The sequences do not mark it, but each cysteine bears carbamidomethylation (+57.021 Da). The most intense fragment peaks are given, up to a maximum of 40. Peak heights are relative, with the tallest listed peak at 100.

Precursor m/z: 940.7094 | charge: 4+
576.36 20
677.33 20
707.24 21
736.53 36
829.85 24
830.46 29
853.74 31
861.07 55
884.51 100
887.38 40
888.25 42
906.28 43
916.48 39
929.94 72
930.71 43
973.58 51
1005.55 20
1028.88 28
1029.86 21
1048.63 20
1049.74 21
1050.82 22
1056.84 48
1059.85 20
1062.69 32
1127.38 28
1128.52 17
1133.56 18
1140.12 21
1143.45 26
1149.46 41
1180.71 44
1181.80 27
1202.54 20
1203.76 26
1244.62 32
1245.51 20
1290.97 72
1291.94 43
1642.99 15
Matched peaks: y4 576.36; y5 677.33; y8 916.48; y9 973.58; y11 1202.54; y19(2+) 1059.85; y23(2+) 1290.97; y23(3+) 861.07; y30(3+) 1133.56; b5 736.53; b9 1180.71; b13 1642.99; b18(2+) 1127.38; b20(2+) 1244.62; b21(3+) 853.74; b22(3+) 887.38; b23(3+) 929.94; b27(3+) 1028.88; b28(3+) 1062.69; b8-18 1049.74; b9 isotope 1181.80
Peptide call: [+43.0058]-YRPLYPFSLPYSDFPRPLPHATQGPAATPYHC [35%]

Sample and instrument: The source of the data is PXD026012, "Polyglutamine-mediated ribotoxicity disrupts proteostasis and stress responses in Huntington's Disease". Species listed for the study: Homo sapiens and Mus musculus. Conditions of this sample: method: CID, ion trap MS/MS peak list (MaxQuant). Digestion protease: trypsin. The fragment scans are low resolution (about ±0.5 m/z).